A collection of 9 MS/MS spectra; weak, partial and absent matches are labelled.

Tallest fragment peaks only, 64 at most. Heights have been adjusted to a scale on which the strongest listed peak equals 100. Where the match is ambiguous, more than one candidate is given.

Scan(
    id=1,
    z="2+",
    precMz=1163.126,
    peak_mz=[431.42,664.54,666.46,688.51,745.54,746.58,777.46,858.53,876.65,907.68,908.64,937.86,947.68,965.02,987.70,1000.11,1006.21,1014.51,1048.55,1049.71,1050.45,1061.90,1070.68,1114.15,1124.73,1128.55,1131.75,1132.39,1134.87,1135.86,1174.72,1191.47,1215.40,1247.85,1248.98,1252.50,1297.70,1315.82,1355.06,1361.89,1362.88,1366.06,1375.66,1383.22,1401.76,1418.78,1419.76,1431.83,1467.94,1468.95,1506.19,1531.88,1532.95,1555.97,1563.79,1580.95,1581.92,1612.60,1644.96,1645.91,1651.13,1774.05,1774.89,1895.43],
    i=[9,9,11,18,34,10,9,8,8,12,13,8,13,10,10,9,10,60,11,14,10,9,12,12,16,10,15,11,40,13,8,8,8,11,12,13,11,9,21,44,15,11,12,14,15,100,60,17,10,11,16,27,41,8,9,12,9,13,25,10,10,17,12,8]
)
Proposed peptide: unassigned

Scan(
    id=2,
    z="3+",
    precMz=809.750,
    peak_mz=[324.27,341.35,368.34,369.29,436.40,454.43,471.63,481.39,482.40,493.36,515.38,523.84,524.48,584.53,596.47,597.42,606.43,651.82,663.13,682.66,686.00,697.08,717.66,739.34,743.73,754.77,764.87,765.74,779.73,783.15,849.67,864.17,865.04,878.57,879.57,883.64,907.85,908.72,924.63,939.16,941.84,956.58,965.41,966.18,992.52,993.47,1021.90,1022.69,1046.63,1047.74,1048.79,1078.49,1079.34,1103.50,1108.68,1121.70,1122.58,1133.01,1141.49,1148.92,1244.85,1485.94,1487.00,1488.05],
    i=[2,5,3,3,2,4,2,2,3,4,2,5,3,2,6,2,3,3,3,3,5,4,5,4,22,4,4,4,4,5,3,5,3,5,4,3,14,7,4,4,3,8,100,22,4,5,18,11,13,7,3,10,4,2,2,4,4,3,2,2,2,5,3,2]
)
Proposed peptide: QGSLINSLKPSGPTPASGQ[+0.9840]LSSGDK
Conf.: 0.40
Other contenders: QGSLIN[+0.9840]SLKPSGPTPASGQLSSGDK [0.35]
Too few site-determining ions to place the modification firmly.
Assignments under the best match:
  493.36 y5+
  606.43 y6+
  651.82 y14++
  739.34 b15++
  743.73 y16++
  907.85 y19++
  965.41 y20++
  1021.90 y21++
  1078.49 y22++
  1121.70 y23++

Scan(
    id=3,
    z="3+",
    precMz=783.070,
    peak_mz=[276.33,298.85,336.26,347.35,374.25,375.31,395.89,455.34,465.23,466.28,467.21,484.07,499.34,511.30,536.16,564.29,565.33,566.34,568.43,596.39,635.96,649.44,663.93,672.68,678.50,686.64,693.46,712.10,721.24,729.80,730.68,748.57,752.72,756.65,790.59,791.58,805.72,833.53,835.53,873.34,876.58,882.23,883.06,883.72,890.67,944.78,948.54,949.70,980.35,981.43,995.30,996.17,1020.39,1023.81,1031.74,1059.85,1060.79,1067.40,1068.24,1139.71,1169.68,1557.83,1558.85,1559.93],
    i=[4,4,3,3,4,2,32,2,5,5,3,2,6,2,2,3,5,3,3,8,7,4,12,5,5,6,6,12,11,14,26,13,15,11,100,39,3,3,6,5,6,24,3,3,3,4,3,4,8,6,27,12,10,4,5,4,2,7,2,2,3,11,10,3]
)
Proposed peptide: TLSSPSNRPSGE[+57.0215]TSVPPPPAVGR
Conf.: 0.60
Other contenders: [+57.0215]-TLSSPSNRPSGETSVPPPPAVGR [0.05]
Too few site-determining ions to place the modification firmly.
Assignments under the best match:
  298.85 y6++
  347.35 y7++
  395.89 y8++
  499.34 y5+
  596.39 y6+
  635.96 b12++
  686.64 b13++
  693.46 y7+
  712.10 y21+++
  721.24 b14-H2O++ or b14-NH3++
  729.80 b14++
  752.72 y15++
  790.59 y8+
  791.58 y8+ M+1
  876.58 b17++
  980.35 y19++
  1023.81 y20++
  1557.83 b15+
  1558.85 b15+ M+1

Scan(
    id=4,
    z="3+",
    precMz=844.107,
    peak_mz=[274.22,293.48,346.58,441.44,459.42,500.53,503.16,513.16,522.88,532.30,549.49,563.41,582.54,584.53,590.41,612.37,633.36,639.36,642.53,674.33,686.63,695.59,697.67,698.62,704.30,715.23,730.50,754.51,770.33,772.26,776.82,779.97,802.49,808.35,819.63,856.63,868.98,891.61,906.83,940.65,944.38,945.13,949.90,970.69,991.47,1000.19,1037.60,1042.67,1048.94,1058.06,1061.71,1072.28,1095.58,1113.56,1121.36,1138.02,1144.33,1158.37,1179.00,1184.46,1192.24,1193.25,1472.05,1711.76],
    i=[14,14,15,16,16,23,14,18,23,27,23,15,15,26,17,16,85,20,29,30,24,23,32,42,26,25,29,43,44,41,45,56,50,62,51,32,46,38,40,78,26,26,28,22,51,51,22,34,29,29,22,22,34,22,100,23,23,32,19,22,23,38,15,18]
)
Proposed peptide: [+26.0157]-FLTALAQDGVINEEALSVTELDR
Conf.: 0.40
Other contenders: none in contention
Assignments:
  441.44 b4-H2O+
  459.42 b4+
  532.30 y4+
  633.36 y5+
  754.51 b7-NH3+
  819.63 y7+
  856.63 b16++
  940.65 b18-H2O++
  944.38 y17++
  949.90 b18++
  1000.19 b19++
  1042.67 b10+
  1072.28 y20++
  1121.36 b21++
  1179.00 b22++ or y22++
  1711.76 b16+

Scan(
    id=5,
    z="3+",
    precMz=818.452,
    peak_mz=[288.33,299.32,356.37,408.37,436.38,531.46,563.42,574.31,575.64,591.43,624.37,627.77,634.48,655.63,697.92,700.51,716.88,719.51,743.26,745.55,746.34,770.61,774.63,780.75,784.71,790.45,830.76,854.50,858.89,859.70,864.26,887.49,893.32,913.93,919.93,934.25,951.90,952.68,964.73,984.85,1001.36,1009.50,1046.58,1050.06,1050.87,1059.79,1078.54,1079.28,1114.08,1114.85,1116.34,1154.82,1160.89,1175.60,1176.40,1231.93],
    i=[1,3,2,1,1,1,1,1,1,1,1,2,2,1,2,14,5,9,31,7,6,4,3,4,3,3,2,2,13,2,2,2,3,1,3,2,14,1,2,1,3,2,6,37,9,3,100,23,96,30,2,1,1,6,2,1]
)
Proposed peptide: NLAGPVE[+57.0215]IIGNIM[+15.9949]EISNLLNKK
Conf.: 0.35
Other contenders: none in contention
Assignments:
  299.32 b3+
  700.51 y18+++
  716.88 y12++
  719.51 y19+++
  745.55 y13++
  780.75 y21+++
  858.89 y15++
  919.93 b17++
  951.90 y16++
  1001.36 y17++
  1050.06 y18++
  1078.54 y19++
  1114.08 y20++

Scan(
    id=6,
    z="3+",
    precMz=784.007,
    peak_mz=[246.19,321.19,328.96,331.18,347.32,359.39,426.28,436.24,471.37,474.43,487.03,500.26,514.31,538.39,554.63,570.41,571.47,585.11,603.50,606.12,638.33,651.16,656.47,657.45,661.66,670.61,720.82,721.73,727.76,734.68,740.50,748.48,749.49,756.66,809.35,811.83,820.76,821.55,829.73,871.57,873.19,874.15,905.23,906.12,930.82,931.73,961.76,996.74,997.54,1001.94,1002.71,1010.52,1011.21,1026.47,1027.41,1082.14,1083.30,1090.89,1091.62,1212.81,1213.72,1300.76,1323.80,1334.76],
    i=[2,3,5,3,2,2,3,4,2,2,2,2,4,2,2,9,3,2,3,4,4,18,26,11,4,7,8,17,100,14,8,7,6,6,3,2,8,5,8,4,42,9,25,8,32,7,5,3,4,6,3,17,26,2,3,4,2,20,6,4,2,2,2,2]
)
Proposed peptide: GIC[+57.0215]C[+57.0215]DSQNN[+0.9840]GSEGVSKPPSEAR
Conf.: 0.80
Other contenders: GIC[+57.0215]C[+57.0215]DSQN[+0.9840]NGSEGVSKPPSEAR [0.10]
Too few site-determining ions to place the modification firmly.
Assignments under the best match:
  246.19 y2+
  331.18 b3+
  436.24 y8++
  514.31 y10++
  606.12 b5+
  638.33 y6-H2O+
  651.16 y13++
  656.47 y6+
  657.45 y6+ M+1
  721.73 y20-H2O+++ or y20-NH3+++
  727.76 y20+++
  740.50 b14++
  820.76 y16-H2O++ or y16-NH3++
  829.73 y16++
  871.57 y8+
  873.19 y17++
  930.82 y18++
  1010.52 y19++ or y10-NH3+
  1027.41 y10+
  1090.89 y20++
  1300.76 y13+

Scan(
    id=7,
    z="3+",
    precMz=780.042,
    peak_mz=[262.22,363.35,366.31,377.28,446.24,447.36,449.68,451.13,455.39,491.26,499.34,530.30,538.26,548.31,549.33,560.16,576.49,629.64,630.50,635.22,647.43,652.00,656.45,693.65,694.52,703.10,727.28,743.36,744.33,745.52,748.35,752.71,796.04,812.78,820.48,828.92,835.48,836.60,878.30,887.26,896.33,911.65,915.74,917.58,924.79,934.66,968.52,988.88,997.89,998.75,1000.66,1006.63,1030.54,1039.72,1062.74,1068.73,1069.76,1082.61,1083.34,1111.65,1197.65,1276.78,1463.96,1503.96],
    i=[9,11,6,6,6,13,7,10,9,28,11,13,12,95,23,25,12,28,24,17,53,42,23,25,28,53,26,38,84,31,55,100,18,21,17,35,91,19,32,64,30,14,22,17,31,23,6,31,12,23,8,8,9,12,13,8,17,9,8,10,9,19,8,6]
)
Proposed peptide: KGALETDNSN[+0.9840]SSAQVSTVGQTSR
Conf.: 0.50
Other contenders: KGALETDN[+0.9840]SNSSAQVSTVGQTSR [0.25]; KGALETDNSNSSAQ[+0.9840]VSTVGQTSR [0.10]
Too few site-determining ions to place the modification firmly.
Assignments under the best match:
  262.22 y2+
  363.35 y3+
  491.26 y4+
  499.34 b5+
  530.30 y5-H2O+
  548.31 y5+
  549.33 y5+ M+1
  560.16 b11++
  647.43 y6+
  703.10 b14++
  743.36 b15-H2O++
  748.35 y7+
  752.71 b15++
  796.04 b16++
  812.78 y16++
  835.48 y8+
  836.60 y8+ M+1
  896.33 b18++
  911.65 y18-H2O++
  917.58 y9-NH3+
  924.79 b19++
  934.66 y9+
  988.88 b20++
  1082.61 b22++

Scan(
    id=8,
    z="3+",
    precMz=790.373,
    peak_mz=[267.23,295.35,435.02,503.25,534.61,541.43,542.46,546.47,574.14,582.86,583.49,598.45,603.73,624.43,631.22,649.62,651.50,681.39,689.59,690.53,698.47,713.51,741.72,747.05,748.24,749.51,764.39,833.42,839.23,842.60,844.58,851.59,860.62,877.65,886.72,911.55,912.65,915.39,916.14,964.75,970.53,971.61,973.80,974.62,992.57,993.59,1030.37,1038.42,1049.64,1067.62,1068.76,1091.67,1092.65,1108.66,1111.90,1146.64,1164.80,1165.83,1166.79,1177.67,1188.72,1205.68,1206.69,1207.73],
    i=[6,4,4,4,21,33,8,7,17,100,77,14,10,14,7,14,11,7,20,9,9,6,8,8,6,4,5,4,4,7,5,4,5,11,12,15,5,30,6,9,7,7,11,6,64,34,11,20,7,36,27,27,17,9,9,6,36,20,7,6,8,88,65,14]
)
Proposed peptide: FFEARPEDVNPPKED[+57.0215]YGSSK
Conf.: 0.50
Other contenders: FFEARPEDVNPPKE[+57.0215]DYGSSK [0.15]
Too few site-determining ions to place the modification firmly.
Assignments under the best match:
  267.23 a2+
  295.35 b2+
  534.61 y9++
  541.43 y5+
  542.46 y5+ M+1
  546.47 b9++
  582.86 y10++
  603.73 b10++
  649.62 y17+++
  651.50 b5+
  689.59 y12++
  713.51 y6+
  741.72 y19+++ or b19+++
  747.05 y13++
  842.60 y7+
  877.65 b7+
  915.39 b15++
  964.75 y17-H2O++
  970.53 y8+
  973.80 y17++
  992.57 b8+
  993.59 b8+ M+1
  1038.42 y18++
  1049.64 y9-H2O+
  1067.62 y9+
  1091.67 b9+
  1092.65 b9+ M+1
  1111.90 y19++
  1146.64 y10-H2O+
  1164.80 y10+
  1165.83 y10+ M+1
  1205.68 b10+
  1206.69 b10+ M+1

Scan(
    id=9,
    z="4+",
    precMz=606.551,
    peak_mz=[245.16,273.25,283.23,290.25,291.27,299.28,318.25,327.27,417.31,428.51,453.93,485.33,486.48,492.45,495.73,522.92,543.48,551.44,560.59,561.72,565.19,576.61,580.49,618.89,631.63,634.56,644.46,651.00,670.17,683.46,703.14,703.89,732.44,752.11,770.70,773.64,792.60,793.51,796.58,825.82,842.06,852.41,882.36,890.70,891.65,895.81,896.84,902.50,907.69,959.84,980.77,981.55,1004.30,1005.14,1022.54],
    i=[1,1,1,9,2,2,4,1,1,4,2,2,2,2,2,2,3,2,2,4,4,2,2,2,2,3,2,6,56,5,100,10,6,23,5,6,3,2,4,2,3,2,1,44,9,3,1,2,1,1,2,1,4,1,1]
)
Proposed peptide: [+57.0215]-IFVGGIPHNC[+57.0215]GETELREYFK
Conf.: 0.70
Other contenders: none in contention
Assignments:
  290.25 a2+
  318.25 b2+
  543.48 y8++
  670.17 b12++
  703.14 y18+++
  752.11 y19+++
  773.64 y12++
  890.70 y14++
  1004.30 y17++

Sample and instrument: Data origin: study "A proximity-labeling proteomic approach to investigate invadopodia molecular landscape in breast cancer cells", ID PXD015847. Source species: Homo sapiens. The digest was prepared with trypsin. Instrument | LTQ Orbitrap Velos. Fragment masses are of low resolution, good to about 0.5 m/z.